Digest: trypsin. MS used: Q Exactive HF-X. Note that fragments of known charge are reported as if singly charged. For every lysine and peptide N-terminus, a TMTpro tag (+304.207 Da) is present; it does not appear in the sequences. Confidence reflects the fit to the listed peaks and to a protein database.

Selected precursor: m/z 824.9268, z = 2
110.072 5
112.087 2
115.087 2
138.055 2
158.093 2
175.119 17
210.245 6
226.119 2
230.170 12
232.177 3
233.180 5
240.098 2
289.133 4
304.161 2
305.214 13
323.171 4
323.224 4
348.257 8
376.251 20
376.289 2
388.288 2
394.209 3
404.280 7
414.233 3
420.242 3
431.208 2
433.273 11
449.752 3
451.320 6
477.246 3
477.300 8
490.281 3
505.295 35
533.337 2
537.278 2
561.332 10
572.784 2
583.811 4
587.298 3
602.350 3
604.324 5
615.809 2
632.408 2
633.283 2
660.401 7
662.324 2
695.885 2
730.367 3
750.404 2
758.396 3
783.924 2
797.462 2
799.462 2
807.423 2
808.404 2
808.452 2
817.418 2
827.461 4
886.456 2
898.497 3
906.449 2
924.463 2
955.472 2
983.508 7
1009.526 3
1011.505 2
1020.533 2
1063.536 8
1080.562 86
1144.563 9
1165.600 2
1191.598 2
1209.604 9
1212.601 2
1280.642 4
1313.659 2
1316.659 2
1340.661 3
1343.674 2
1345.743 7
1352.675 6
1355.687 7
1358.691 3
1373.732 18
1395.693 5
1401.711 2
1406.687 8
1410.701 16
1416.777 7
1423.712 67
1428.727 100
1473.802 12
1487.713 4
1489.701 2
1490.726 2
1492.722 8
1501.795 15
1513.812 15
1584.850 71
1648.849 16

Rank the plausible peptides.
AEPPQAM[Oxidation]NALMR
Assignment confidence: very high

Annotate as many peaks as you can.
| m/z | ion |
|---|---|
| 1080.562 | y10-CH4SO |
| 505.295 | b2 |
| 376.251 | b1 |
| 175.119 | y1 |
| 1648.849 | parent |
| 305.214 | whole tag |
| 1209.604 | y11-CH4SO |
| 1144.563 | y10 |
| 477.300 | a2 |
| 348.257 | a1 |
| 983.508 | y9-CH4SO |
| 604.324 | y5 |
| 827.461 | b5 |
| 289.133 | y2-NH3 |
| 758.396 | y7-CH4SO |
| 898.497 | b6 |
| 490.281 | y4 |
| 587.298 | y5-NH3 |
| 602.350 | b3 |
| 158.093 | y1-NH3 |
| 112.087 | imm. R-NH3 |
| 886.456 | y8-CH4SO |
| 799.462 | a5 |
| 1212.601 | b9-H2O |
| 572.784 | y10++ |

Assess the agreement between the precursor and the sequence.
The calculated m/z comes out at 824.9271, for an error of -0.4 ppm.

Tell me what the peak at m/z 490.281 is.
Peak m/z 490.281 -> y4: the last 4 residues (ALMR), charge 1+.

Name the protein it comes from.
Interleukin enhancer-binding factor 3 (ILF3, Q12906), residues 397 to 408.